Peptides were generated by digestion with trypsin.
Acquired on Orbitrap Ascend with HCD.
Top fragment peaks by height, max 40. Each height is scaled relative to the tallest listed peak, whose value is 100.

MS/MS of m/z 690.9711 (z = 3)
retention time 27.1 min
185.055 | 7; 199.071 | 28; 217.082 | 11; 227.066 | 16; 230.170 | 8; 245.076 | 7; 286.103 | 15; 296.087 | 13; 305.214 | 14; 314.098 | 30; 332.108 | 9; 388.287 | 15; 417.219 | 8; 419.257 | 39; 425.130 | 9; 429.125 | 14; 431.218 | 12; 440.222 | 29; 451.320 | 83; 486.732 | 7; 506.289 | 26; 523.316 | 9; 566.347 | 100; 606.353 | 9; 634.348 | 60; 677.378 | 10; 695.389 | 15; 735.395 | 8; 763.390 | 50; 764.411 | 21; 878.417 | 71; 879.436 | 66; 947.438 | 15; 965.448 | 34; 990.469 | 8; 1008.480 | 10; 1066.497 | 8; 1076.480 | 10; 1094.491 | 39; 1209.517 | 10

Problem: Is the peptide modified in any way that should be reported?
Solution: Yes. On the peptide: a TMTpro tag on the N-terminus, phosphorylation on S9 and a TMTpro tag on K12.

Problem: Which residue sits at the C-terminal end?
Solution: Lysine, K.

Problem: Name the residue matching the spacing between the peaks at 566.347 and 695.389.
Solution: The residue mass of glutamate (E) is 129.043, which matches the gap of 129.042.

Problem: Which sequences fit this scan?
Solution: [TMTpro]-NSQEDSEDS[Phospho]EDK[TMTpro]
Conf.: near certain

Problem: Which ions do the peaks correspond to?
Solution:
199.071 int. SE-H2O
217.082 int. SE
227.066 int. ED-H2O
245.076 int. ED
305.214 whole tag
314.098 int. EDS-H2O
332.108 int. EDS
419.257 b1+
440.222 y5-H3PO4++
451.320 y1+
506.289 b2+
566.347 y2+
606.353 a3+
634.348 b3+
677.378 y3-H2O+
695.389 y3+
735.395 a4+
763.390 b4+
764.411 y4-H3PO4+
878.417 b5+
879.436 y5-H3PO4+
947.438 b6-H2O+
965.448 b6+
1008.480 y6-H3PO4+
1066.497 a7+
1076.480 b7-H2O+
1094.491 b7+
1209.517 b8+